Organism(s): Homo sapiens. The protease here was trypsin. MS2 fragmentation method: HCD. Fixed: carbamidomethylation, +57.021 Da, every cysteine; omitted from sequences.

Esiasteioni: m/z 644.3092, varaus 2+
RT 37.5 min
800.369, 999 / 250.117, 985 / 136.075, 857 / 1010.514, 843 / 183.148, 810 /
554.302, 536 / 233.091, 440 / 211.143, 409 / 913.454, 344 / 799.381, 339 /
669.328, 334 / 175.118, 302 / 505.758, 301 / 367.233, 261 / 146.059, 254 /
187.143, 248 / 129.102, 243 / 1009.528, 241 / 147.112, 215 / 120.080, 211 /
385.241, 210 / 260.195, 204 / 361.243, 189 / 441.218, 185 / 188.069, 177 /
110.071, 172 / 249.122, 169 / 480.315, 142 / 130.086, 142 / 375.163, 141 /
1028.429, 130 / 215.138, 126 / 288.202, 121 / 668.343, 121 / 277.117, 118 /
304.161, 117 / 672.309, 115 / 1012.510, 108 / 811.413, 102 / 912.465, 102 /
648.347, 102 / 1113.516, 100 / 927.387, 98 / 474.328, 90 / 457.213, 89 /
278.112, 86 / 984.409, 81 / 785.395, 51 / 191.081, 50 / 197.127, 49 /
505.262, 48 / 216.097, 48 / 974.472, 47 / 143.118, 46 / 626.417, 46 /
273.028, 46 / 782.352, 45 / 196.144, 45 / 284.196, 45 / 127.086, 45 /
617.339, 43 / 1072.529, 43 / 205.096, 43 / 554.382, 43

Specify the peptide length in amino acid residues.
Residue count: 10.

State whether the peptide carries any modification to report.
Yes. To be listed: deamidation on N6.

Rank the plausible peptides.
NYPIMN(deam)LHER (confidence 99%)

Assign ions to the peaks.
{"110.07": "immonium H", "136.08": "immonium Y", "175.12": "y1", "183.15": "internal-PI-CO", "211.14": "internal-PI", "250.12": "a2", "278.11": "b2", "304.16": "y2", "375.16": "b3", "441.22": "y3", "457.21": "internal-PIMN(deam)", "505.76": "y8^2", "554.30": "y4", "669.33": "y5", "782.35": "y6-H2O", "800.37": "y6", "913.45": "y7", "1010.51": "y8"}

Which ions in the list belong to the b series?
b2 and b3.

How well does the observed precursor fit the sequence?
The m/z should be 644.3112 in theory, so the error is -3.0 ppm.

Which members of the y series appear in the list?
y1, y2, y3, y4, y5, y6, y7 and y8.

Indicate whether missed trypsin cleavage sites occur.
Missed sites: 0.